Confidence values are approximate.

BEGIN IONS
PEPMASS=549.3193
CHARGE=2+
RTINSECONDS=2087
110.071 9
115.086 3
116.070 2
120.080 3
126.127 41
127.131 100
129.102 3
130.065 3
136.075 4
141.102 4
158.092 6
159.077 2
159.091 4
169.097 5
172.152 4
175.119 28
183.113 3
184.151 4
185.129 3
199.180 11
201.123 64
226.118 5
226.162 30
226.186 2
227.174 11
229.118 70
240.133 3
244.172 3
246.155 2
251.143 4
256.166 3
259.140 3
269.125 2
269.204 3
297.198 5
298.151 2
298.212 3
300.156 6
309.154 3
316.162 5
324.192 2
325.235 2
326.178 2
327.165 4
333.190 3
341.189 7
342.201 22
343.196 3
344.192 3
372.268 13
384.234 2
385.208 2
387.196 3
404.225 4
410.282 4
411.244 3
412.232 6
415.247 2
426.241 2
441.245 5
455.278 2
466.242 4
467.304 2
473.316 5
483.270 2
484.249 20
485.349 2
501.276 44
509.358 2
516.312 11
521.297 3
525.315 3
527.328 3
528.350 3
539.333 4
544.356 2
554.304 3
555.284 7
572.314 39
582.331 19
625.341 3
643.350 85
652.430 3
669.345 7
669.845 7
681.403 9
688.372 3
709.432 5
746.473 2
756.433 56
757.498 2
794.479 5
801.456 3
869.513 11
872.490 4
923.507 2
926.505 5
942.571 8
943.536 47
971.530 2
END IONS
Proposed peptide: DLLLAAPAGTR 99%
Modifications: none
Chemical formula: C48H84N14O15
Calculated monoisotopic mass: 1096.6241 Da
Mass error: -0.0 ppm
Cleavages seen: 8 of 10
Organism: Actinosynnema pretiosum
Neutral mass: 1096.624 Da
Ion assignments: 175.119 y1; 333.190 y3; 404.225 y4; 501.276 y5; 251.143 y5(2+); 572.314 y6; 643.350 y7; 756.433 y8; 869.513 y9; 229.118 b2; 342.201 b3; 923.507 b10; 158.092 y1-17; 259.140 y2-17; 316.162 y3-17; 387.196 y4-17; 483.270 y5-18; 484.249 y5-17; 554.304 y6-18; 555.284 y6-17; 625.341 y7-18; 324.192 b3-18; 201.123 a2; 141.102 int. AP-28; 159.077 int. GT; 169.097 int. AP; 185.129 int. LA; 199.180 int. LL-28; 226.118 int. PAG; 227.174 int. LL; 240.133 int. AAP; 256.166 int. LAA; 298.212 int. LLA; 327.165 int. PAGT

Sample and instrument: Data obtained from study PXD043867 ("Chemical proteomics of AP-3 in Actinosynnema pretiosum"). The material is from Actinosynnema pretiosum. Sample conditions: strain: ATCC 31280; material: mycelium cell lysate; genotype: wild type; extract: photoaffinity probe pull-down, streptavidin enrichment; tmt mix: dead-YNE control probe (126) and QG-YNE AP-3 probe (127). Digestion: trypsin. Run on Orbitrap Fusion Lumos, fragmented with HCD.